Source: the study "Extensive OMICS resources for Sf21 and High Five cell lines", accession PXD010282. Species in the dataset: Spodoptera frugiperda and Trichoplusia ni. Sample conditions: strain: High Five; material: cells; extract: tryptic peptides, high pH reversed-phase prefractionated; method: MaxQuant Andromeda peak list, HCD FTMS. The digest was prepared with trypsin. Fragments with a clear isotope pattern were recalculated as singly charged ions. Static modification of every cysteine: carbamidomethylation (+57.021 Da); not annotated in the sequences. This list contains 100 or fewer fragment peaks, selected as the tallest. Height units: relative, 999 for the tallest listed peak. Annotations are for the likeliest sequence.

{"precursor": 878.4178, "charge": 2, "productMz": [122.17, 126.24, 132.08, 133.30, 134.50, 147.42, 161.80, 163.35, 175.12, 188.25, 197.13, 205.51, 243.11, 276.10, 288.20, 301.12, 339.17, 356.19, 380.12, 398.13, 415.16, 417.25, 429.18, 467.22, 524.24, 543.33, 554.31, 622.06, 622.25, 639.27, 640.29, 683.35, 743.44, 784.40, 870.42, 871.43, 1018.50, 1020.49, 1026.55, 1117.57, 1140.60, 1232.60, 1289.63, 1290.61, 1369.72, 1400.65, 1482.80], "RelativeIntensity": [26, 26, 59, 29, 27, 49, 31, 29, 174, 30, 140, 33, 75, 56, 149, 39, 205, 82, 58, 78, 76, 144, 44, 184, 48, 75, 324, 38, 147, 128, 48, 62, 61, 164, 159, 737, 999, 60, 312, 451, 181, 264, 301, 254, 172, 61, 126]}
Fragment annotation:
| m/z | ion |
|---|---|
| 175.12 | y1 |
| 288.20 | y2 |
| 417.25 | y3 |
| 554.31 | y4 |
| 683.35 | y5 |
| 784.40 | y6 |
| 871.43 | y7 |
| 1018.50 | y8 |
| 1117.57 | y9 |
| 1232.60 | y10 |
| 339.17 | b3 |
| 467.22 | b4 |
| 524.24 | b5 |
| 1400.65 | y12-NH3 |
| 622.25 | b6-NH3 |
| 197.13 | a2 |
| 243.11 | int NQ |
| 301.12 | int QGD |
| 356.19 | int INQ |
| 415.16 | int NQGD |
Assignment: [Gln->pyro-Glu]-QINQGDVFSTEHELR, probability 0.99
PTMs: cyclisation to pyroglutamate on the N-terminus; Chemical formula: C75H114N22O27; Calculated monoisotopic mass: 1754.8224 Da; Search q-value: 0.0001